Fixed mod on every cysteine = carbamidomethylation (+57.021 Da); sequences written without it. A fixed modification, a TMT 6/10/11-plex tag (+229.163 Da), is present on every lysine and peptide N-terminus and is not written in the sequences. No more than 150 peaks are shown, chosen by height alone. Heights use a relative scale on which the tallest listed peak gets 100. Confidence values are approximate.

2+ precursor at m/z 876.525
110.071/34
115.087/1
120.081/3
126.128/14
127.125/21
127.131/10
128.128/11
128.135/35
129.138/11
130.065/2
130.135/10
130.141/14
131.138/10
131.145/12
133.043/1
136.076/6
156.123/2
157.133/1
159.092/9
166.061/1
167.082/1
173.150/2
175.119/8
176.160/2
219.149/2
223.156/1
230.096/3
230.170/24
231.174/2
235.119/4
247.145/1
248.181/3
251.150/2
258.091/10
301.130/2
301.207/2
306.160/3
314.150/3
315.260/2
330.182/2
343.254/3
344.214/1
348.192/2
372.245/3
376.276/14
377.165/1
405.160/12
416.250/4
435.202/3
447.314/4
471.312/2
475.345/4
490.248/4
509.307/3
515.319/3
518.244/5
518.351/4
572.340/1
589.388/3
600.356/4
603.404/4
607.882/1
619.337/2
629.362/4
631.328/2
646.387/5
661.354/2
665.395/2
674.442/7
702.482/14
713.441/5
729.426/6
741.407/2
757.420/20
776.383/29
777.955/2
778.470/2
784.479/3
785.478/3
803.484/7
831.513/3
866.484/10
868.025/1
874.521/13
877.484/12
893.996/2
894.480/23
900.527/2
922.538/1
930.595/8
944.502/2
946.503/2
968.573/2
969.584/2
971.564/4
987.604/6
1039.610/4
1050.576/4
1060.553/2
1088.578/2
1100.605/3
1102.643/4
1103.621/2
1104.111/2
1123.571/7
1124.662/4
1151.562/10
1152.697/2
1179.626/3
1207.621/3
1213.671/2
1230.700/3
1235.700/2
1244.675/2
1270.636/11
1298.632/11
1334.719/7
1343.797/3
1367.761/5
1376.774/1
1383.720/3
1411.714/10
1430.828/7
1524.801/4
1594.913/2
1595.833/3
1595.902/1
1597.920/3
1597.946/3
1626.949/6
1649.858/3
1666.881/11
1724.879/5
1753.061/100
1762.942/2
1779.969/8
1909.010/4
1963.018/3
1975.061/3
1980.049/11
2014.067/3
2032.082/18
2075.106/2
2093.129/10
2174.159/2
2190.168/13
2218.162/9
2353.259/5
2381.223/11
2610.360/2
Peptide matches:
#1 IQELAHELAAAK [0.90]
Monoisotopic mass: 1751.0347 Da | Cleavages seen: 11 of 11 | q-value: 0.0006 | Source protein: Peroxisomal membrane protein PEX14 (PEX14, O75381) | Species: Homo sapiens | Precursor neutral mass: 1751.035 Da | Stretches of unproven order: none
Fragment annotation: 110.07 = H immonium, 126.13 = tag reporter, 127.13 = tag reporter, 127.13 = tag reporter, 128.13 = tag reporter, 128.14 = tag reporter, 129.14 = tag reporter, 130.14 = tag reporter, 130.14 = tag reporter, 131.14 = tag reporter, 131.15 = tag reporter, 230.17 = whole tag, 231.17 = whole tag+i, 315.26 = a(1), 343.25 = b(1), 376.28 = y(1), 447.31 = y(2), 471.31 = b(2), 518.35 = y(3), 589.39 = y(4), 600.36 = b(3), 713.44 = b(4), 784.48 = b(5), 831.51 = y(6), 968.57 = y(7), 969.58 = y(7)+i, 1039.61 = y(8), 1050.58 = b(7), 1152.70 = y(9), 1376.77 = b(11)

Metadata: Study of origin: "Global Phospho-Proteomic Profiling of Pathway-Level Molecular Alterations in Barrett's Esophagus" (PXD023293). The sample was taken from Homo sapiens. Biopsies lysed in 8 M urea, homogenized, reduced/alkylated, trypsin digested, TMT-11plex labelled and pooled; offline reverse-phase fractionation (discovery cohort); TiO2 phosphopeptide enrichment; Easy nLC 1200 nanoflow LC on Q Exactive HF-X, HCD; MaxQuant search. Sample details: material: esophageal biopsy; multiplexed: Barrett's esophagus, paired adjacent normal and non-Barrett's control biopsies. Digest: trypsin. MS used: Q Exactive HF-X. Fragments with a clear isotope pattern were recalculated as singly charged ions.